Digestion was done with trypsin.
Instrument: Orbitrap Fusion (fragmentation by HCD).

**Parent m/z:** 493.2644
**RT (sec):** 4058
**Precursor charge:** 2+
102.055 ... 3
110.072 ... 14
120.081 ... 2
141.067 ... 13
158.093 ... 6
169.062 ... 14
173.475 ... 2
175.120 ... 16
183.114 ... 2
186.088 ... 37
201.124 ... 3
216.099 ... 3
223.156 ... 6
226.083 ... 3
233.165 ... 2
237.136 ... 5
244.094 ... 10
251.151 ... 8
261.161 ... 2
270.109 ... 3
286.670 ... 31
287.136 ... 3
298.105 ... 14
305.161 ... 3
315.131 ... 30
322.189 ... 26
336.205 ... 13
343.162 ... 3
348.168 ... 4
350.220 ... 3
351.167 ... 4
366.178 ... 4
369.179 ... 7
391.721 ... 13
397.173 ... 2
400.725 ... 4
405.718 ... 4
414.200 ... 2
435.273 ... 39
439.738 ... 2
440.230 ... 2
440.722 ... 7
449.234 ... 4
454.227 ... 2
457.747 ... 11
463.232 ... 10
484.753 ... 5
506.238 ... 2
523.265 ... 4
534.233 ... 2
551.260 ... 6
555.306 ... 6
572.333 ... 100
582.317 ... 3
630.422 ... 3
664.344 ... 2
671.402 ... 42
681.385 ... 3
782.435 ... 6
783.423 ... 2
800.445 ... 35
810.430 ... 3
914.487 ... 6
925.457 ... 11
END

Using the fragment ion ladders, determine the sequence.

The precursor has m/z 493.2644 and charge 2+, which gives a neutral mass of 984.514 Da.

y-ion ladder, read starting at the C-terminus, from H2O plus a proton (19.018):
y1 175.120: +156.102 = R
y2 322.189: +147.069 = F
y3 435.273: +113.084 = L/I
y4 572.333: +137.060 = H
y5 671.402: +99.069 = V
y6 800.445: +129.043 = E
y7 914.487: +114.042 = N
Mass difference, last y ion to MH+: 71.03 = A

b series read N-terminus first; origin at a proton (1.007):
b2 186.088: +185.081 = tentatively A + N, or G + Q, order unknown
b3 315.131: +129.043 = E
b4 414.200: +99.069 = V
b5 551.260: +137.060 = H
b6 664.344: +113.084 = L/I
Step from the final b ion to the whole peptide (MH+ - H2O): 303.17 = tentatively F + R, order unknown

The spectrum is assigned to ANEVHIFR, calculated mass 984.514 Da. These steps cannot tell L from I.

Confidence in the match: near certain
Peak annotations: 572.333 -> y4 | 671.402 -> y5 | 435.273 -> y3 | 186.088 -> b2 | 800.445 -> y6 | 286.670 -> y4 2+ | 315.131 -> b3 | 322.189 -> y2 | 175.120 -> y1 | 169.062 -> b2-NH3 | 298.105 -> b3-NH3 | 110.072 -> immonium H | 391.721 -> y6-H2O 2+ | 336.205 -> y5 2+ | 457.747 -> y7 2+ | 244.094 -> int(NE) | 251.151 -> int(HI) | 551.260 -> b5 | 555.306 -> y4-NH3 | 782.435 -> y6-H2O | 158.093 -> a2 | 223.156 -> int(HI-CO) | 914.487 -> y7 | 484.753 -> prec-NH3 2+ | 237.136 -> int(VH) | 400.725 -> y6 2+ | 366.178 -> int(EVH) | 348.168 -> int(EVH-H2O) | 449.234 -> y7-NH3 2+ | 523.265 -> a5 | 305.161 -> y2-NH3 | 343.162 -> int(NEV) | 102.055 -> immonium E | 216.099 -> int(NE-CO) | 350.220 -> int(VHI) | 287.136 -> a3 | 226.083 -> int(NE-H2O) | 783.423 -> y6-NH3 | 397.173 -> b4-NH3 | 414.200 -> b4 | 233.165 -> int(IF-CO) | 120.081 -> immonium F | 664.344 -> b6 | 534.233 -> b5-NH3 | 261.161 -> int(IF)